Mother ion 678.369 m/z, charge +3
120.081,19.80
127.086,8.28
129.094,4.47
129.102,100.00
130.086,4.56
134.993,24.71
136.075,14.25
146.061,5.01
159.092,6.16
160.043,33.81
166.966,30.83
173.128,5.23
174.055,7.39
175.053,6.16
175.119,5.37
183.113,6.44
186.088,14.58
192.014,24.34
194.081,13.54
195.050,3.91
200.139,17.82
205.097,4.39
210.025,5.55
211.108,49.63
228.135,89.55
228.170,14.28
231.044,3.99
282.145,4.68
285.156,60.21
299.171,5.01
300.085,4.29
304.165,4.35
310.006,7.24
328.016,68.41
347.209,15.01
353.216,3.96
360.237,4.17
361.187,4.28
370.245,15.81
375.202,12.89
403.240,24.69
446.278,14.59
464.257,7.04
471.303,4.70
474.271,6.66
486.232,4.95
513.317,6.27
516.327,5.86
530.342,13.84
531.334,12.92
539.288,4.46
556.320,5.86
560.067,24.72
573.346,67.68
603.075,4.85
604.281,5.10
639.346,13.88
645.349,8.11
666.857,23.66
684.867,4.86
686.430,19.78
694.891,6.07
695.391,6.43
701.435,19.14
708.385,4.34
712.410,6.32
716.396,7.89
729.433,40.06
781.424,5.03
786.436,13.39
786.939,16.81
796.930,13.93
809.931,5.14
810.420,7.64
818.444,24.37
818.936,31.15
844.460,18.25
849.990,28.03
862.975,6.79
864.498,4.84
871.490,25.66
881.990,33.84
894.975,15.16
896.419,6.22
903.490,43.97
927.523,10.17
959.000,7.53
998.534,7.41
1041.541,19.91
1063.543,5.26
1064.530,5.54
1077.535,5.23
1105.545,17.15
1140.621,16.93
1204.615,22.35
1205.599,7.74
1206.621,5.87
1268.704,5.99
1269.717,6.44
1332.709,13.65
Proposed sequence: not identified

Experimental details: The sample originates from Arabidopsis thaliana. The peptides result from digestion with trypsin. The experiment used Q Exactive Plus as its mass spectrometer.